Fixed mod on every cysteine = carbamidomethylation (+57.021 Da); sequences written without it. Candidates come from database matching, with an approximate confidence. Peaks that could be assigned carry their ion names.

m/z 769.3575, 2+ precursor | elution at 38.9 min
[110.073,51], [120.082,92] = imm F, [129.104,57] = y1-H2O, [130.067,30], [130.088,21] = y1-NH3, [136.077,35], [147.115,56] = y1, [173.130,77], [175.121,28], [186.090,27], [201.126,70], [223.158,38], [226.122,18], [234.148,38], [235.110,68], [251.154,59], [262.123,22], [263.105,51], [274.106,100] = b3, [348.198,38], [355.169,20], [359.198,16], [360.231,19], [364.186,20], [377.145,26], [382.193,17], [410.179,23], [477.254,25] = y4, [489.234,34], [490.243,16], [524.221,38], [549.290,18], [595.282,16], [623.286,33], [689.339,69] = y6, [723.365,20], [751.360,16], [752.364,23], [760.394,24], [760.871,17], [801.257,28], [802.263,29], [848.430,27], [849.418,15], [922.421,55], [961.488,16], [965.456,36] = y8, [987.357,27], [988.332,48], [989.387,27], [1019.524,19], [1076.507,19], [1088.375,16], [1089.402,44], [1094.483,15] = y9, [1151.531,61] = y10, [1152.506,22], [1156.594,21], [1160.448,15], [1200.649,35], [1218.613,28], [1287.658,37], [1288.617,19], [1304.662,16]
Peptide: TGDIGEFEPDGCLK - 0.90
Mods: only the fixed ones
Formula: C65H100N16O25S
Precursor mass error: +15.5 ppm
Measured neutral mass: 1536.700 Da

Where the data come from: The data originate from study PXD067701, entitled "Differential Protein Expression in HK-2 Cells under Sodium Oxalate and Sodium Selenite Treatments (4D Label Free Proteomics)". Sample source (organism): Homo sapiens. Urea lysis, FASP trypsin digestion; nanoLC (EASY nLC 1200, 30 cm C18, 150 min gradient) on Q Exactive HF-X, data-dependent acquisition, HCD top 60. The sample: strain: HK-2; material: cells. Peptides were generated by digestion with trypsin. Method used for fragmentation: HCD.